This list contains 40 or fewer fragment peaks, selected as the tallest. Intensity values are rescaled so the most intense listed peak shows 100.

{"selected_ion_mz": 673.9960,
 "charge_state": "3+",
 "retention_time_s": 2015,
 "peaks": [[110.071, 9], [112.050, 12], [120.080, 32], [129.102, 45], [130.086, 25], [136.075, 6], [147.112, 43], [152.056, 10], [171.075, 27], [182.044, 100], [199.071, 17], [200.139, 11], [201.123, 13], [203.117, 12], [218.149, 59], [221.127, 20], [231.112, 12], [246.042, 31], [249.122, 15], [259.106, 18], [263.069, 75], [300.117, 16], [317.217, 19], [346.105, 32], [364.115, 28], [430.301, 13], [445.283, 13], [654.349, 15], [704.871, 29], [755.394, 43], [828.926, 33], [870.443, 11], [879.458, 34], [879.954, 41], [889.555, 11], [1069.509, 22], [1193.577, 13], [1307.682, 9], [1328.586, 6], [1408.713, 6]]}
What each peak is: 120.080 imm(F) | 129.102 y1-H2O | 130.086 y1-NH3 | 147.112 y1 | 199.071 b2-CH4SO | 200.139 y2-H2O | 201.123 y2-NH3 | 218.149 y2 | 221.127 internal-TF-CO | 231.112 internal-TF-H2O | 249.122 internal-TF | 263.069 b2 | 300.117 b3-CH4SO | 317.217 y3 | 346.105 b3-H2O | 364.115 b3 | 430.301 y4 | 445.283 y8 2+ | 654.349 y12 2+ | 704.871 y13 2+ | 755.394 y14 2+ | 828.926 y15 2+ | 870.443 y16-H2O 2+ | 879.458 y16 2+ | 879.954 y16 2+ iso1 | 889.555 y8 | 1307.682 y12
ID: DM[+15.9949]TFTTSESDGRFVLVAK - 99%
Modified residues: oxidation on M2 | Elemental formula: C87H138N22O31S | Monoisotopic mass: 2018.9619 Da | Error: +2.1 ppm | Bond coverage: 10 of 17 | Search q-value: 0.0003 | Protein's organism: Vibrio cholerae

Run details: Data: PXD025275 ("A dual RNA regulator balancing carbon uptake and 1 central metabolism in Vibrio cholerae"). The sample was sourced from Vibrio cholerae O1 biovar El Tor str. N16961. Recorded for this sample: material: cell lysate immunoprecipitate; genotype: wild type with empty vector control; treatment: anti-FLAG pull-down; medium: LB; time: mid-log phase. Cleaved with trypsin. MS2 spectra: HCD, acquired on Q Exactive Plus.